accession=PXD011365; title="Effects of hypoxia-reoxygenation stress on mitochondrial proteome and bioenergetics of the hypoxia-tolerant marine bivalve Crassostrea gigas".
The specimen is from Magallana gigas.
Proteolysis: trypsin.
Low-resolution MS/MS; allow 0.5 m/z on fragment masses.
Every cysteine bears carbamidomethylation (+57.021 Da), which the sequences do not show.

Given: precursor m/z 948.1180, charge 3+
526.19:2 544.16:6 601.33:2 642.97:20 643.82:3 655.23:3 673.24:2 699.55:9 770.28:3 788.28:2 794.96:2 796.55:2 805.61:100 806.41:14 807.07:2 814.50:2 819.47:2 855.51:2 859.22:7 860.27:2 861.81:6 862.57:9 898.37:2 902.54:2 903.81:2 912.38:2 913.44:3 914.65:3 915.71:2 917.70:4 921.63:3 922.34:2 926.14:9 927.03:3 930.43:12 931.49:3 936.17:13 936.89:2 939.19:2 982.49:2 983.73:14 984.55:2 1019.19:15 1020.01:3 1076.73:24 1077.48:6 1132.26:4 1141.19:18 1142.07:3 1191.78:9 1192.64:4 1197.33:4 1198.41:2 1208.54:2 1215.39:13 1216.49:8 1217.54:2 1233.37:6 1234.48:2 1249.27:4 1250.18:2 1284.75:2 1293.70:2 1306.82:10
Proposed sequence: ETDDTEDADQIPDIPLDKDDILEVK
Match probability: 99%
Mods: none
Molecular formula: C120H192N28O51
Calculated mass: 2841.3291 Da
Matched intensity: 62%
Protein: Uncharacterized protein (CGI_10026382, K1QJD1)
Location: 278-302
Taxon: Magallana gigas
Fragment ions:
526.19 2 ?
544.16 6 b5-H2O
601.33 2 ?
642.97 20 y11++
643.82 3 ?
655.23 3 ?
673.24 2 b6-H2O
699.55 9 y12++
770.28 3 ?
788.28 2 ?
794.96 2 ?
796.55 2 ?
805.61 100 y14++
806.41 14 ?
807.07 2 ?
814.50 2 y7-NH3
819.47 2 ?
855.51 2 ?
859.22 7 b8-H2O
860.27 2 b8-H2O iso1
861.81 6 ?
862.57 9 ?
898.37 2 ?
902.54 2 ?
903.81 2 ?
912.38 2 ?
913.44 3 ?
914.65 3 ?
915.71 2 ?
917.70 4 ?
921.63 3 ?
922.34 2 ?
926.14 9 y16++
927.03 3 ?
930.43 12 ?
931.49 3 ?
936.17 13 ?
936.89 2 ?
939.19 2 ?
982.49 2 ?
983.73 14 y17++
984.55 2 ?
1019.19 15 y18++
1020.01 3 ?
1076.73 24 y19++
1077.48 6 ?
1132.26 4 ?
1141.19 18 y20++
1142.07 3 ?
1191.78 9 y21++
1192.64 4 ?
1197.33 4 ?
1198.41 2 ?
1208.54 2 ?
1215.39 13 b11-H2O
1216.49 8 ?
1217.54 2 ?
1233.37 6 b11
1234.48 2 ?
1249.27 4 y22++
1250.18 2 ?
1284.75 2 ?
1293.70 2 ?
1306.82 10 y23++